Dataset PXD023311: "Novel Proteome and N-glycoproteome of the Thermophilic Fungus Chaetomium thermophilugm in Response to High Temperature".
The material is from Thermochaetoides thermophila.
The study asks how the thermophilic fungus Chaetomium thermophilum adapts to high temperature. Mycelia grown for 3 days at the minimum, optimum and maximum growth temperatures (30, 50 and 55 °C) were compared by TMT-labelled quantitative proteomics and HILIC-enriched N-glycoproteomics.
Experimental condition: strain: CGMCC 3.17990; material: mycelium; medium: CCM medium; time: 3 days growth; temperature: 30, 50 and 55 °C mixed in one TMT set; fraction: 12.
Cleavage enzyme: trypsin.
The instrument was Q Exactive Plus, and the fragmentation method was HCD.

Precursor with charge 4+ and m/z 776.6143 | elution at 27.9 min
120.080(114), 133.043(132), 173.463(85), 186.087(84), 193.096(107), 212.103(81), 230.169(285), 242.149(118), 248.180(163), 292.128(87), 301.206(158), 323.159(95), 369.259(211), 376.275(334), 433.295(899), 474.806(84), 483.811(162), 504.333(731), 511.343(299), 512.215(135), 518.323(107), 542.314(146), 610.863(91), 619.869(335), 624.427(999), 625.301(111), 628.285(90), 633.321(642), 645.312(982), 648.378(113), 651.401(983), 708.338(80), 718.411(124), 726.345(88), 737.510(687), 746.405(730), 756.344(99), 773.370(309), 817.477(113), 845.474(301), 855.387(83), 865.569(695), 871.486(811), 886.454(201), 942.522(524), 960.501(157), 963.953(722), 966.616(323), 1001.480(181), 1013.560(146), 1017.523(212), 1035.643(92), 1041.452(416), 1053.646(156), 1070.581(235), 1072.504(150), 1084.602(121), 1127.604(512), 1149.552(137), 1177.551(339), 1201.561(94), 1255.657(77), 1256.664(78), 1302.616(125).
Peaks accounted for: 645.31: y5 | 323.16: y5(2+) | 773.37: y6 +Q | 886.45: y7 +I | 1001.48: y8 +D | 1201.56: y10 +EA | 1302.62: y11 +T | 963.95: y17(2+) | 633.32: b4 | 746.41: b5 +I | 845.47: b6 +V | 960.50: b7 +D | 1017.52: b8 +G | 1177.55: b9 +C[Carbamidomethyl] | 628.29: y5-NH3 | 756.34: y6-NH3 | 718.41: a5 | 817.48: a6 | 1149.55: a9 | 512.22: int PPGME | 625.30: int PPGMEL | 133.04: imm. C(cam) | 230.17: tag ion
Leading candidate: [TMT6plex]-SVGC[Carbamidomethyl]IVDGC[Carbamidomethyl]PPGMELTEADIQPQMNR, probability 0.99
Chemical formula: C125[13C]4H212N35[15N]O44S4
Monoisotopic mass: 3102.4446 Da
Bond coverage: 12 of 25
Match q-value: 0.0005
From protein: Chorismate synthase (CTHT_0015480, G0S202)
Organism: Chaetomium thermophilum
Precursor neutral mass: 3102.428 Da